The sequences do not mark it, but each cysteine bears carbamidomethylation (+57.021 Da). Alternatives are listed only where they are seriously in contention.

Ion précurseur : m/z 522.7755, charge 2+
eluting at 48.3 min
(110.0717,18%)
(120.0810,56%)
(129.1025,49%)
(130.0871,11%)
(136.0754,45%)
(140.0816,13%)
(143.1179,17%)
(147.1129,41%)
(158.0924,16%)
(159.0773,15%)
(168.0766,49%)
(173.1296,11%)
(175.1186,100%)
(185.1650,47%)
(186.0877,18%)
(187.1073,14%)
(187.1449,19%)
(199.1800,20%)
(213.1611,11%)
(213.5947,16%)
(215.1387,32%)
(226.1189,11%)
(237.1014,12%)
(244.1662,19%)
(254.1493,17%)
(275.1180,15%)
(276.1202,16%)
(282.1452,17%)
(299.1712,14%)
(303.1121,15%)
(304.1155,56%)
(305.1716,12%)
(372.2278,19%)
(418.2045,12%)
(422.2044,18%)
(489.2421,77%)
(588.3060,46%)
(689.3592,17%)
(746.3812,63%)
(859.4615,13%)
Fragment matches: 175.12: y1+; 418.20: y3+; 489.24: y4+; 588.31: y5+; 689.36: y6+; 746.38: y7+; 859.46: y8+; 186.09: b2+; 299.17: b3+; 168.08: b2-H2O+; 282.15: b3-NH3+; 158.09: a2+; 159.08: int. GT
Possible sequences:
#1 QGLGTVAQDR [confident]
Modified residues: none
Monoisotopic mass: 1043.5360 Da
Explained intensity: 42%
Bond coverage: 7 of 9
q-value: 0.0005
Observed mass: 1043.536 Da
Residues the ladder does not order: Q1-G2, Q8-D9

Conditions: The proteins had been digested by trypsin. MS instrument: Q Exactive.